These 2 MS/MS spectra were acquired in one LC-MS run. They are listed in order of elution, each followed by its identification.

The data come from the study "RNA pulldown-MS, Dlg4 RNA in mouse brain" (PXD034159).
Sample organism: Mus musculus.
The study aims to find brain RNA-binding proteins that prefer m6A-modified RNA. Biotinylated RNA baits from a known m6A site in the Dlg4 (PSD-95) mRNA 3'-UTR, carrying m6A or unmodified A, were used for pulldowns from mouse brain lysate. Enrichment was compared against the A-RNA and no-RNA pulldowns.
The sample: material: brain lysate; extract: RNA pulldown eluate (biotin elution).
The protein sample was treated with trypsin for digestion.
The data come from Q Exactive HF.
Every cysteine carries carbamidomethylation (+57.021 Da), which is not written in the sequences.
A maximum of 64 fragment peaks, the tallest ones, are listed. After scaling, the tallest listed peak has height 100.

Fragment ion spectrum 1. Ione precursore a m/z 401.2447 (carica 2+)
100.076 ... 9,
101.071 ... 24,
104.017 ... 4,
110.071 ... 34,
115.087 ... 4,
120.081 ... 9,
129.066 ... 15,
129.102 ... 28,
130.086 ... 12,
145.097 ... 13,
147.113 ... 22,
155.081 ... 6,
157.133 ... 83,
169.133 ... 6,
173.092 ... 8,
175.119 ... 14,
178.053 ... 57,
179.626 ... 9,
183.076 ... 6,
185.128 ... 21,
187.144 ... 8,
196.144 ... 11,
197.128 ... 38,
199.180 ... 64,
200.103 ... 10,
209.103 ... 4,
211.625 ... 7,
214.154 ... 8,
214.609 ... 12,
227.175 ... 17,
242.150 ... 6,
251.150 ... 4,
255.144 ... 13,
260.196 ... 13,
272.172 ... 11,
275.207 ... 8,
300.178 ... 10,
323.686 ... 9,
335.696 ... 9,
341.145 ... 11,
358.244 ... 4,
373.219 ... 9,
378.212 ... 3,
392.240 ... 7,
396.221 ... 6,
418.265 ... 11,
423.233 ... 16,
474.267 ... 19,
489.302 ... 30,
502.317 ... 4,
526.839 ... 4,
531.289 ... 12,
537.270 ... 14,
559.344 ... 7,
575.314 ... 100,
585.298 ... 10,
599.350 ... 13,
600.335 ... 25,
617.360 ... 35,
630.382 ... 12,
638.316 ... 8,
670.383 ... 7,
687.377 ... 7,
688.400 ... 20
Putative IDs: {"ALQASALK": "90%"}
Precursor error: -0.9 ppm
Intensity explained: 32%
Backbone bonds with an ion: 5 of 7
Precursor neutral mass: 800.475 Da
Residues whose order the peaks leave open: A1-L2, S5-A6
Assigned peaks:
imm(Q)	101.071
y1-H2O	129.102
y1-NH3	130.086
y1	147.113
a2	157.133
b2	185.128
y2	260.196
y6-H2O++	300.178
precursor-H2O++	392.240
y4	418.265
y5	489.302
y6-H2O	599.350
y6-NH3	600.335
y6	617.360

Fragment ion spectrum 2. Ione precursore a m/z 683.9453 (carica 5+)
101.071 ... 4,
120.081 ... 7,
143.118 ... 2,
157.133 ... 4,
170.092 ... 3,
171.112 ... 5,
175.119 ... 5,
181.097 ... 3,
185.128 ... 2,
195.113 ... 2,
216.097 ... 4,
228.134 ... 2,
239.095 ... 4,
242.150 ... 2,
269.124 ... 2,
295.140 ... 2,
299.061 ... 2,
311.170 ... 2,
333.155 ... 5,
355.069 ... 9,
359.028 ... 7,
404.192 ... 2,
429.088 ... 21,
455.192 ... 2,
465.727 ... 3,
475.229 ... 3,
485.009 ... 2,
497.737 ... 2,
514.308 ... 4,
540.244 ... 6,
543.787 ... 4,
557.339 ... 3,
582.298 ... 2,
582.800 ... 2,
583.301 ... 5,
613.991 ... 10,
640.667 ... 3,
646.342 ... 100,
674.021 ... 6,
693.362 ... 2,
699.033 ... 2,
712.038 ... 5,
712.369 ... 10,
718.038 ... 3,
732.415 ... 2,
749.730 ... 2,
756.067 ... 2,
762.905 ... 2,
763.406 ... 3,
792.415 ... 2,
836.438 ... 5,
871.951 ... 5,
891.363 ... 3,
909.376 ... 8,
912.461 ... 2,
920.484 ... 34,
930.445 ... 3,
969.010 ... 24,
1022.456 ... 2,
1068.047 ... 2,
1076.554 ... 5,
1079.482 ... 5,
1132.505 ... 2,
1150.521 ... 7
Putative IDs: {"FGQAATM(+15.99)EGIGAIGGTPPAFNRPAPGAEFAPNKR via the M+1 peak": "90%"}
Intensity explained: 70%
Backbone bonds with an ion: 18 of 33
Precursor neutral mass: 3414.690 Da (M+1 peak)
Residues whose order the peaks leave open: F1-Q3, T6-G9, G15-T16, N21-A24, P25-E28, F29-A30, P31-K33
Assigned peaks:
imm(Q)	101.071
imm(F)	120.081
internal GI-CO	143.118
internal AI-CO	157.133
internal GI	171.112
y1	175.119
internal AI	185.128
internal PP	195.113
internal GGT	216.097
internal GIG	228.134
internal IGA	242.150
b3	333.155
b4	404.192
b5	475.229
y4	514.308
y10++	543.787
y17+++	613.991
y18+++	646.342
y20+++	699.033
y21+++	718.038
y6	732.415
y14++	762.905
y14++ isotope	763.406
y15++	836.438
y16++	871.951
b9-H2O	891.363
b9	909.376
y17++	920.484
y18++	969.010
b10	1022.456
y21-NH3++	1068.047
y21++	1076.554
b11	1079.482
b12-H2O	1132.505
b12	1150.521